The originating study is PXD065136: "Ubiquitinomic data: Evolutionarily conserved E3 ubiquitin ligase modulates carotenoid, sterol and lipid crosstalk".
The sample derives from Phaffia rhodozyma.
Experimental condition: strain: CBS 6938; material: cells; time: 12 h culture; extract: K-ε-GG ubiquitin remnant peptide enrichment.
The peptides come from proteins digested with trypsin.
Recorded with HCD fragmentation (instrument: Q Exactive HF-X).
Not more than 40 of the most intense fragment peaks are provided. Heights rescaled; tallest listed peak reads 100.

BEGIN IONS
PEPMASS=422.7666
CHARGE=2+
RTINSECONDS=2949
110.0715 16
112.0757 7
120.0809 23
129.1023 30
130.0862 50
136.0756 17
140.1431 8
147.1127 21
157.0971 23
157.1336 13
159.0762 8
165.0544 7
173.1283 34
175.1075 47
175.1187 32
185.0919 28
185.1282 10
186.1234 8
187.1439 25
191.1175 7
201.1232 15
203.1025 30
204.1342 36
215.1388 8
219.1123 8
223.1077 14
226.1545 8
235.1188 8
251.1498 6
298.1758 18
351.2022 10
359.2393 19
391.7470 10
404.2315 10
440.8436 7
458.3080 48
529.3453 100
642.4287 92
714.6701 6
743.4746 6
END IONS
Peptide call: TTLAVALR (prob. 0.99)
Modified residues: none
Molecular formula: C37H69N11O11
Calculated monoisotopic mass: 843.5178 Da
From protein: tRNA ligase, phosphodiesterase, fungi (A0A0F7SFJ2)
Location: 547-554
Organism: Phaffia rhodozyma
Neutral mass: 843.519 Da
Fragment ions:
157.1336: internal LA-CO
175.1075: a(2)
175.1187: y(1)
185.0919: b(2)-H2O
185.1282: internal LA
187.1439: internal TL-CO
203.1025: b(2)
215.1388: internal TL
298.1758: b(3)-H2O
359.2393: y(3)
458.3080: y(4)
529.3453: y(5)
642.4287: y(6)
743.4746: y(7)